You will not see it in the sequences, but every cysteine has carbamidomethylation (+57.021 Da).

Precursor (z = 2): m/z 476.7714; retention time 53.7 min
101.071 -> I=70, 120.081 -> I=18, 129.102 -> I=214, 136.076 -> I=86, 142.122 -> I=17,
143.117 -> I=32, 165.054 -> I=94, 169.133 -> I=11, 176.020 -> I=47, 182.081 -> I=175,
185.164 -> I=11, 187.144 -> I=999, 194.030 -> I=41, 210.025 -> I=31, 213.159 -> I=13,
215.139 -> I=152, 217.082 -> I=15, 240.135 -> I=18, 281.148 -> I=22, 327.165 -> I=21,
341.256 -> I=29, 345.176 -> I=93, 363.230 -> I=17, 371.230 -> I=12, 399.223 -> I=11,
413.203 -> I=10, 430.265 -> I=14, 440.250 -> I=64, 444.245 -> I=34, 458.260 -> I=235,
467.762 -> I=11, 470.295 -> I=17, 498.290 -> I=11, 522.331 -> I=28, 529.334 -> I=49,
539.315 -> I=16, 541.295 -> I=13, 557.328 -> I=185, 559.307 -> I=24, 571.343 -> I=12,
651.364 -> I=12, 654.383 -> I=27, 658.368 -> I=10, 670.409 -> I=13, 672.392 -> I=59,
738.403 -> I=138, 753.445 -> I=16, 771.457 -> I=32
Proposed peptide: TLSEKIVY - very strong
Modifications: none; Theoretical neutral mass: 951.5277 Da; Cleavages seen: 6 of 7; Protein: Aconitate hydratase, mitochondrial (ACO2, Q99798); Measured neutral mass: 951.528 Da
Peak labels: immonium Y (136.076), y1 (182.081), int. IV-28 (185.164), a2 (187.144), int. IV (213.159), b2 (215.139), int. SE (217.082), y2 (281.148), int. SEK-18 (327.165), int. KIV (341.256), int. SEK (345.176), int. EKI (371.230), b4-18 (413.203), int. LSEK (458.260), parent-18(2+) (467.762), int. EKIV (470.295), y4 (522.331), b5-18 (541.295), b5 (559.307), y5 (651.364), b6-18 (654.383), b6 (672.392), y6 (738.403), b7-18 (753.445), b7 (771.457)

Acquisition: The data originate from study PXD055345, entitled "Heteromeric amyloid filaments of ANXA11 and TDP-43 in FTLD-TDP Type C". The material is from Homo sapiens. Sample conditions: material: prefrontal cortex, sarkosyl-insoluble filament extract; clinical group: FTLD-TDP type C; extract: sarkosyl-insoluble, chymotrypsin digest; fraction: 2. Protease for the digest: chymotrypsin. Which instrument and fragmentation? Q Exactive Plus and HCD.